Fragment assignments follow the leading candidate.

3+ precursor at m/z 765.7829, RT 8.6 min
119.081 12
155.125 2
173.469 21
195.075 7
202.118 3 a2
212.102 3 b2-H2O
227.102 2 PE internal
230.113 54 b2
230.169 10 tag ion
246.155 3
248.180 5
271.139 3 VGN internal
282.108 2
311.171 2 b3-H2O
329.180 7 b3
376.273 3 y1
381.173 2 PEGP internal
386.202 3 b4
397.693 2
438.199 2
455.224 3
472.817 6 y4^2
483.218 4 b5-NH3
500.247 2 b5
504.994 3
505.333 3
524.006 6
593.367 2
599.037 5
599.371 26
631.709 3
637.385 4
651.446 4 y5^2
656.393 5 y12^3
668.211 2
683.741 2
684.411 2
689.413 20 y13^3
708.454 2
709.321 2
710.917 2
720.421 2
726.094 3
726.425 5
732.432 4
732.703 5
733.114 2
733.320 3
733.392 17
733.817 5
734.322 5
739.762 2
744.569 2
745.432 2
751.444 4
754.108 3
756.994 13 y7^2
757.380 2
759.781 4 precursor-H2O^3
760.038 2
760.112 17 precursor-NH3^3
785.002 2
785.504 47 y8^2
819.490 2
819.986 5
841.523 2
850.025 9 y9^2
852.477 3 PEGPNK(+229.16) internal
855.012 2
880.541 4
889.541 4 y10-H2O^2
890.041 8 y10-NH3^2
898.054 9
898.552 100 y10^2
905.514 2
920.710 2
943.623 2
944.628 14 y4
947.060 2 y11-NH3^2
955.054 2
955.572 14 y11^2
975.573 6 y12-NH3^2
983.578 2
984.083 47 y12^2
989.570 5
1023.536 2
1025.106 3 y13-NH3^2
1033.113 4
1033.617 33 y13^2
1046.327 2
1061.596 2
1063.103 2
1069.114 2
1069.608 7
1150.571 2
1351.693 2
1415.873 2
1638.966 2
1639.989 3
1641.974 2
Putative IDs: {"TQVGNPEGPNK(+229.16)PNK(+229.16)K(+229.16)": "99%"}
Modified residues: a TMT 6/10/11-plex tag on K11, a TMT 6/10/11-plex tag on K14 and a TMT 6/10/11-plex tag on K15
Formula: C92[13C]12H174N25[15N]3O29
Precursor error: -2.0 ppm
Intensity explained: 63%
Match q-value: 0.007
Species: Chaetomium thermophilum
Observed mass: 2294.327 Da

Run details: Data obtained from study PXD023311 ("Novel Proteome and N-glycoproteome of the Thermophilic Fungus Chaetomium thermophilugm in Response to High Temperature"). The sample was sourced from Thermochaetoides thermophila. Recorded for this sample: strain: CGMCC 3.17990; material: mycelium; medium: CCM medium; time: 3 days growth; temperature: 30, 50 and 55 °C mixed in one TMT set; fraction: 9. Proteins were subjected to digestion with trypsin. The measurements used Q Exactive Plus as the mass spectrometer and HCD for fragmentation.